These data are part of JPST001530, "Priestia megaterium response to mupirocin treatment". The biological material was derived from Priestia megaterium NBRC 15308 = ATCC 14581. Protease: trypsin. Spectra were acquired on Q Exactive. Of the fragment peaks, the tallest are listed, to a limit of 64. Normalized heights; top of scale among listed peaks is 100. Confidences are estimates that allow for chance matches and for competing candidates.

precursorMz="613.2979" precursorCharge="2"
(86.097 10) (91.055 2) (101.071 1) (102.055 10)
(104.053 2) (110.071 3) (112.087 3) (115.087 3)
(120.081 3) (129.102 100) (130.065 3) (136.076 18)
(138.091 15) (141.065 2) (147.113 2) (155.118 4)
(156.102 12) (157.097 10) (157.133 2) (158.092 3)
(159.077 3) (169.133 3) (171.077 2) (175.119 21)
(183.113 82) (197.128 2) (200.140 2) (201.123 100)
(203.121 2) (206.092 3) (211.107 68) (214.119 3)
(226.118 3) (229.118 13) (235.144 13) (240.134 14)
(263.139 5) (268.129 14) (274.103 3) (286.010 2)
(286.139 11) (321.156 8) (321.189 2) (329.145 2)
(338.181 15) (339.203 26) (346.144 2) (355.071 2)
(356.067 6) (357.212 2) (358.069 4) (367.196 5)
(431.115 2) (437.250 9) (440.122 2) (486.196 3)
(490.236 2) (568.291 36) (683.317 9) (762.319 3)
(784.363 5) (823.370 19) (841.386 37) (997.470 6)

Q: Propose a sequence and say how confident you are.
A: EVGVGTDMVYR
Match confidence: 0.99

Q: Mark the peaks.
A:
- int(VG-CO), 129.102
- a2, 201.123
- b2-H2O, 211.107
- y7, 841.386
- y4, 568.291
- y1, 175.119
- y7-H2O, 823.370
- Imm-Y, 136.076
- y2, 338.181
- b3-H2O, 268.129
- b2, 229.118
- int(VY-CO), 235.144
- b3, 286.139
- a1, 102.055
- int(VG), 157.097
- y5, 683.317
- y3, 437.250
- y2-NH3, 321.156
- y9, 997.470
- y6, 784.363
- b4-H2O, 367.196
- int(VY), 263.139
- y1-NH3, 158.092
- Imm-R-NH3, 112.087
- int(GT), 159.077
- int(GTD), 274.103
- int(GVG), 214.119
- int(GT-H2O), 141.065
- Imm-M, 104.053
- y9-H2O++, 490.236
- int(DMV), 346.144

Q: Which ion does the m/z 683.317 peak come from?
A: Peak m/z 683.317 -> y5: the last 5 residues (DMVYR), charge 1+.

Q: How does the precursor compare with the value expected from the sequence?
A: The expected m/z is 613.2977, making the error +0.3 ppm.

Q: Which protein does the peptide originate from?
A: PfkB carbohydrate kinase family protein (BG04_3460, A0A0B6AK37), residues 72 to 82.